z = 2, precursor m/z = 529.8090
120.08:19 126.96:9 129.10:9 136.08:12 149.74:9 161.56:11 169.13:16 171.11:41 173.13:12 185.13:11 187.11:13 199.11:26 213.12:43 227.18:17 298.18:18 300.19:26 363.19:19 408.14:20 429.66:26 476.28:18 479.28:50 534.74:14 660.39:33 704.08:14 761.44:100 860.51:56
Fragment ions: y3+ = 363.19 | y4+ = 476.28 | y6+ = 660.39 | y7+ = 761.44 | y8+ = 860.51 | y9++ = 479.28 | b2+ = 199.11 | b3+ = 298.18 | y1-H2O+ = 129.10 | a2+ = 171.11 | int. IL = 227.18
Ranking:
1. TPVTAILTDK (0.99)
Precursor error: +1.4 ppm
Cleavages seen: 6 of 9
Measured neutral mass: 1057.603 Da
Order not fixed by the main ion series: A5-I6, T8-K10

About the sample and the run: This one is from Arabidopsis thaliana. enzyme=trypsin. Acquisition instrument: LTQ Orbitrap.